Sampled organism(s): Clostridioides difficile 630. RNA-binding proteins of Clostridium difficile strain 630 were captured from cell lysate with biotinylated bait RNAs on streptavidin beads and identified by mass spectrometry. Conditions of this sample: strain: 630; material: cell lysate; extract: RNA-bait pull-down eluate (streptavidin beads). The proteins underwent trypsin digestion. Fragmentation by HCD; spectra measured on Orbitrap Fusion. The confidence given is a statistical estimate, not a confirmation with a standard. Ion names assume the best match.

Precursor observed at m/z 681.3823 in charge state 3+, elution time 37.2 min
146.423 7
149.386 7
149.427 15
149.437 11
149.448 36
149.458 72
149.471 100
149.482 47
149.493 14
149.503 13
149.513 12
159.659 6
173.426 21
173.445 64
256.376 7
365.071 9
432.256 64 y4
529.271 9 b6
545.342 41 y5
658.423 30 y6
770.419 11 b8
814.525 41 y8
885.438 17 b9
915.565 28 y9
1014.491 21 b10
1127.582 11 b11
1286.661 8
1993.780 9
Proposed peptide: KGGTANLQDELTGVLIGLSR
Assignment confidence: 90%
Mods: none
Chemical formula: C87H152N26O30
Calculated mass: 2041.1168 Da
Precursor error: +4.1 ppm
Bond coverage: 9 of 19
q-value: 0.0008
Source protein: Hydroxylamine reductase (hcp, Q185V5)
Location: 27-46
Taxon: Clostridioides difficile
Neutral mass: 2041.125 Da